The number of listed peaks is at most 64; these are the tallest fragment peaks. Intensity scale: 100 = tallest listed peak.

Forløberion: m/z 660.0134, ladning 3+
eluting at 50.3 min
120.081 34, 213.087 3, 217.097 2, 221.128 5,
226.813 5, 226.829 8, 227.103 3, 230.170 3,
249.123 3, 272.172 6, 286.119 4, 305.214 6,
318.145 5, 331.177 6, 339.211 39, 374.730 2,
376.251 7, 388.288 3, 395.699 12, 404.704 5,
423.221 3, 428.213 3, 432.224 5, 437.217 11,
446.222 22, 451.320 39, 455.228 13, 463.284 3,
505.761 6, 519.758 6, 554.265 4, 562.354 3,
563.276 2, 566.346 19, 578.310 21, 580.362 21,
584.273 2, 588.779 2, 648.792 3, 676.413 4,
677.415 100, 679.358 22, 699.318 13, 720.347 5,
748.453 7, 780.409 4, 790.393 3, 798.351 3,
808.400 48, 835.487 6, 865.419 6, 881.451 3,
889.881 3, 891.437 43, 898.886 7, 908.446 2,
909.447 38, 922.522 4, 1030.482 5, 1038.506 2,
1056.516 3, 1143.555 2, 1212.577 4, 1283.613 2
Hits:
  [+304.2071]-ASDTETFSSAPEK[+304.2071] | confident
Modifications: a TMTpro tag on the N-terminus and a TMTpro tag on K13; Theoretical neutral mass: 1977.0188 Da; Mass error: -0.2 ppm; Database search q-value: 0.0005; Source protein: Uncharacterized protein (Bd2043, Q6MLG8); Residues: 77-89; Precursor neutral mass: 1977.018 Da; Order taken from the database: none
Annotated peaks: 677.42 is y3, 808.40 is b5, 891.44 is b6-H2O, 339.21 is y3^2+, 451.32 is y1, 909.45 is b6, 120.08 is immonium F, 679.36 is b4, 578.31 is b3, 580.36 is y2, 748.45 is y4, 376.25 is b1, 305.21 is whole tag, 835.49 is y5, 221.13 is TF-CO internal, 1212.58 is b9-H2O, 780.41 is a5, 922.52 is y6, 881.45 is a6, 562.35 is y2-H2O, 249.12 is TF internal, 790.39 is b5-H2O, 463.28 is b2, 1056.52 is b7, 227.10 is PE internal, 374.73 is y4^2+, 1143.56 is b8, 1283.61 is b10-H2O, 1038.51 is b7-H2O

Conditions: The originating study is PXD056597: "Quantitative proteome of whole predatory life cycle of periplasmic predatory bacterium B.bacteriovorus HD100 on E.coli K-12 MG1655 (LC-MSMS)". The sample originates from Bdellovibrio bacteriovorus HD100. Sample conditions: strain: HD100 and K-12 MG1655; material: cell pellet; genotype: wild type; medium: Ca/HEPES buffer. Protease used: trypsin. Mass spectrometer used: Orbitrap Fusion Lumos.